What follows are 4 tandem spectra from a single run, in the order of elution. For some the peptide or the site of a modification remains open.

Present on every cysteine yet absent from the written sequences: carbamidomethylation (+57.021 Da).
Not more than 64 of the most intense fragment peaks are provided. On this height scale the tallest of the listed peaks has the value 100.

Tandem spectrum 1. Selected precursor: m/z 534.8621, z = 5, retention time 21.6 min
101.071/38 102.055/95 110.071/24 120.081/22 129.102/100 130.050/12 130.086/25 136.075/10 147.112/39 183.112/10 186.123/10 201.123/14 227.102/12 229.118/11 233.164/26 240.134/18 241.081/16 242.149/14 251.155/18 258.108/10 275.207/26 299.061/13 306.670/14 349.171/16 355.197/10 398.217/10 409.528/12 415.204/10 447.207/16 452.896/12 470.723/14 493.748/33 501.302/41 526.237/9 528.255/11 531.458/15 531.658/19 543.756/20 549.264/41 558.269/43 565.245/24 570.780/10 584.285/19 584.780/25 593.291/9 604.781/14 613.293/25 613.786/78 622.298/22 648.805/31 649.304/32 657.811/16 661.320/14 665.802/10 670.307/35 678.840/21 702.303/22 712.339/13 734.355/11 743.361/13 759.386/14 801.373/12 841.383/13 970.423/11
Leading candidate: QKEKEDAQEVELQEGKVHSESDK, 99%
Share of listed intensity explained: 72%
Labelled peaks:
101.071/38[a1] 102.055/95[imm(E)] 110.071/24[imm(H)] 120.081/22[b2-H2O 2+] 129.102/100[y1-H2O] 130.050/12[unassigned] 130.086/25[y1-NH3] 136.075/10[unassigned] 147.112/39[y1] 183.112/10[unassigned] 186.123/10[int. GK] 201.123/14[int. EV-CO] 227.102/12[unassigned] 229.118/11[int. EV] 233.164/26[unassigned] 240.134/18[b2-NH3] 241.081/16[unassigned] 242.149/14[int. LQ] 251.155/18[unassigned] 258.108/10[int. QE] 275.207/26[unassigned] 299.061/13[unassigned] 306.670/14[unassigned] 349.171/16[y3] 355.197/10[unassigned] 398.217/10[unassigned] 409.528/12[unassigned] 415.204/10[b7 2+] 447.207/16[unassigned] 452.896/12[y12 3+] 470.723/14[b8-NH3 2+] 493.748/33[y9 2+] 501.302/41[unassigned] 526.237/9[unassigned] 528.255/11[unassigned] 531.458/15[prec-NH3 5+] 531.658/19[prec-NH3 5+ isotope] 543.756/20[b9 2+] 549.264/41[y10-H2O 2+] 558.269/43[y10 2+] 565.245/24[y5] 570.780/10[unassigned] 584.285/19[b10-H2O 2+] 584.780/25[b10-NH3 2+] 593.291/9[b10 2+] 604.781/14[unassigned] 613.293/25[y11-H2O 2+] 613.786/78[y11-NH3 2+] 622.298/22[y11 2+] 648.805/31[b11-H2O 2+] 649.304/32[b11-NH3 2+] 657.811/16[b11 2+] 661.320/14[unassigned] 665.802/10[unassigned] 670.307/35[unassigned] 678.840/21[y12 2+] 702.303/22[y6] 712.339/13[unassigned] 734.355/11[y13-H2O 2+] 743.361/13[y13 2+] 759.386/14[unassigned] 801.373/12[y7] 841.383/13[unassigned] 970.423/11[unassigned]

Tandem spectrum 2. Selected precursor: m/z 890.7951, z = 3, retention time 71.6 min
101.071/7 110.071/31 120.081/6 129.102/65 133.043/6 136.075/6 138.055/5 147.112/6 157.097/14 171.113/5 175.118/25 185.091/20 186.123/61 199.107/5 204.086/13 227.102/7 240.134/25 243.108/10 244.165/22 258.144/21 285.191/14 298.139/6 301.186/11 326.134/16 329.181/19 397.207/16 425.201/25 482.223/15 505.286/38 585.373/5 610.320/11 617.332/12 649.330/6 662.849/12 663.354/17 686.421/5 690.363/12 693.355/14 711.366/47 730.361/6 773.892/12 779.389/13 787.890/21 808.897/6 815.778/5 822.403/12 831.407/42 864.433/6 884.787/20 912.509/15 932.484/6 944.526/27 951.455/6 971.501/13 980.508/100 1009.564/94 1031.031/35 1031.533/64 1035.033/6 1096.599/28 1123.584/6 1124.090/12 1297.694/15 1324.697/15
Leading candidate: [-17.0265]-QDVVGKTPPSTTVGSHSPPETPVLTR, 90%
Share of listed intensity explained: 78%
Labelled peaks:
101.071/7[imm(Q)] 110.071/31[imm(H)] 120.081/6[unassigned] 129.102/65[int. VG-CO] 133.043/6[unassigned] 136.075/6[unassigned] 138.055/5[unassigned] 147.112/6[unassigned] 157.097/14[int. VG] 171.113/5[int. TP-CO] 175.118/25[y1] 185.091/20[int. PS] 186.123/61[y3-H2O 2+] 199.107/5[int. TP] 204.086/13[unassigned] 227.102/7[int. PE] 240.134/25[int. TVG-H2O] 243.108/10[unassigned] 244.165/22[unassigned] 258.144/21[int. TVG] 285.191/14[int. VGK] 298.139/6[a3] 301.186/11[unassigned] 326.134/16[b3] 329.181/19[unassigned] 397.207/16[a4] 425.201/25[b4] 482.223/15[b5] 505.286/38[y9 2+] 585.373/5[y5] 610.320/11[b6] 617.332/12[y11 2+] 649.330/6[unassigned] 662.849/12[unassigned] 663.354/17[unassigned] 686.421/5[y6] 690.363/12[unassigned] 693.355/14[b7-H2O] 711.366/47[b7] 730.361/6[unassigned] 773.892/12[unassigned] 779.389/13[unassigned] 787.890/21[b16 2+] 808.897/6[unassigned] 815.778/5[unassigned] 822.403/12[b17-H2O 2+] 831.407/42[b17 2+] 864.433/6[unassigned] 884.787/20[prec-H2O 3+] 912.509/15[y8] 932.484/6[unassigned] 944.526/27[unassigned] 951.455/6[unassigned] 971.501/13[y19-H2O 2+] 980.508/100[y19 2+] 1009.564/94[y9] 1031.031/35[y20 2+] 1031.533/64[y20 2+ isotope] 1035.033/6[unassigned] 1096.599/28[y10] 1123.584/6[y22 2+] 1124.090/12[y22 2+ isotope] 1297.694/15[unassigned] 1324.697/15[unassigned]

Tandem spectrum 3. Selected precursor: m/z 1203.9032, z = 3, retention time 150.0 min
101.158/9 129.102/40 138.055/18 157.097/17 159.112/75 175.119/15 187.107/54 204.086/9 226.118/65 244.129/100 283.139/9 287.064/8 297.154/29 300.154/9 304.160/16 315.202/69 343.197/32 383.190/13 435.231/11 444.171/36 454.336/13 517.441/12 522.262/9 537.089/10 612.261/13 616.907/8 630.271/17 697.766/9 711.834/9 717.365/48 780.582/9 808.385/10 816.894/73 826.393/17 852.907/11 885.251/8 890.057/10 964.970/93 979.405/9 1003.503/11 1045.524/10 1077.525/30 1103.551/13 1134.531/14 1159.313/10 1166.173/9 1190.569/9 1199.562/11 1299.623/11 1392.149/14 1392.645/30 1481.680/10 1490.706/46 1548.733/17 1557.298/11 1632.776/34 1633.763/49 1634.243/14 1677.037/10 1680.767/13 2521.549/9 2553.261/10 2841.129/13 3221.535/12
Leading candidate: SVGVGDDPVGESLEN[+0.9840]PQPQAPLGMMTGLDHYIER, 75%; else SVGVGDDPVGESLENPQPQAPLGMMTGLDHYIER selected as M+1, 10%
A deamidated peptide is hard to tell from a heavier isotope of the unmodified one.
Labelled peaks (best match):
101.158/9[unassigned] 129.102/40[int. VG-CO] 138.055/18[unassigned] 157.097/17[int. VG] 159.112/75[a2] 175.119/15[y1] 187.107/54[b2] 204.086/9[unassigned] 226.118/65[b3-H2O] 244.129/100[b3] 283.139/9[unassigned] 287.064/8[unassigned] 297.154/29[int. PQA] 300.154/9[unassigned] 304.160/16[y2] 315.202/69[a4] 343.197/32[b4] 383.190/13[int. PVGE] 435.231/11[unassigned] 444.171/36[unassigned] 454.336/13[unassigned] 517.441/12[unassigned] 522.262/9[int. PQPQA] 537.089/10[unassigned] 612.261/13[b7-H2O] 616.907/8[unassigned] 630.271/17[b7] 697.766/9[unassigned] 711.834/9[y12 2+] 717.365/48[y5] 780.582/9[unassigned] 808.385/10[b9-H2O] 816.894/73[y14 2+] 826.393/17[b9] 852.907/11[unassigned] 885.251/8[unassigned] 890.057/10[unassigned] 964.970/93[y17 2+] 979.405/9[unassigned] 1003.503/11[unassigned] 1045.524/10[unassigned] 1077.525/30[y19 2+] 1103.551/13[y9] 1134.531/14[unassigned] 1159.313/10[unassigned] 1166.173/9[unassigned] 1190.569/9[unassigned] 1199.562/11[y21 2+] 1299.623/11[y23 2+] 1392.149/14[unassigned] 1392.645/30[y25 2+] 1481.680/10[unassigned] 1490.706/46[y27 2+] 1548.733/17[unassigned] 1557.298/11[unassigned] 1632.776/34[y14] 1633.763/49[unassigned] 1634.243/14[y30 2+] 1677.037/10[unassigned] 1680.767/13[unassigned] 2521.549/9[unassigned] 2553.261/10[unassigned] 2841.129/13[unassigned] 3221.535/12[unassigned]

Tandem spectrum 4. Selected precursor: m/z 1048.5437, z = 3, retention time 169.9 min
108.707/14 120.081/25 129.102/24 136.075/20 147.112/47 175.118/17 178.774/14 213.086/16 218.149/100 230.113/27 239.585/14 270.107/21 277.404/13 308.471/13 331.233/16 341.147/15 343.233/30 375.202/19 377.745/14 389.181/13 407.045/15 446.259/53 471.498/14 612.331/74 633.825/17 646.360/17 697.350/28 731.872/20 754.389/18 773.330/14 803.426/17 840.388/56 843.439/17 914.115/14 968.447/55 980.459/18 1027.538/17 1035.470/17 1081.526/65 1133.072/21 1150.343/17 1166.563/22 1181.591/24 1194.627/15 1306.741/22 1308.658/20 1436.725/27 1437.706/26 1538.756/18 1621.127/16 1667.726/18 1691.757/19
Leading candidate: KTLPGDPGSPTDVQLVTQQVIQCAYDIAK selected as M+1, 85%; else other, 15%
Share of listed intensity explained: 56%
Labelled peaks:
108.707/14[unassigned] 120.081/25[unassigned] 129.102/24[y1-H2O] 136.075/20[imm(Y)] 147.112/47[y1] 175.118/17[unassigned] 178.774/14[unassigned] 213.086/16[int. DP] 218.149/100[y2] 230.113/27[int. TQ] 239.585/14[unassigned] 270.107/21[int. PGD] 277.404/13[unassigned] 308.471/13[unassigned] 331.233/16[y3] 341.147/15[unassigned] 343.233/30[b3] 375.202/19[unassigned] 377.745/14[unassigned] 389.181/13[unassigned] 407.045/15[unassigned] 446.259/53[y4] 471.498/14[unassigned] 612.331/74[b6] 633.825/17[unassigned] 646.360/17[unassigned] 697.350/28[b14 2+] 731.872/20[unassigned] 754.389/18[unassigned] 773.330/14[unassigned] 803.426/17[b16 2+] 840.388/56[y7] 843.439/17[unassigned] 914.115/14[unassigned] 968.447/55[y8] 980.459/18[unassigned] 1027.538/17[unassigned] 1035.470/17[unassigned] 1081.526/65[y9] 1133.072/21[unassigned] 1150.343/17[unassigned] 1166.563/22[b12] 1181.591/24[unassigned] 1194.627/15[unassigned] 1306.741/22[unassigned] 1308.658/20[y11] 1436.725/27[y12] 1437.706/26[unassigned] 1538.756/18[unassigned] 1621.127/16[unassigned] 1667.726/18[unassigned] 1691.757/19[unassigned]

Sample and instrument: Source organism: Homo sapiens. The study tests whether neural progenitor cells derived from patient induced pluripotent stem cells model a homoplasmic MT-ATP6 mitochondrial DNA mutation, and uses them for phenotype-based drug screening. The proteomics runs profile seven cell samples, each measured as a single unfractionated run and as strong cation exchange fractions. Sample details: method: strong cation exchange fractionation; extract: strong cation exchange peptide fraction; fraction: SCX fraction 5. Enzymatic digestion was performed using trypsin. For these spectra the fragmentation method was HCD.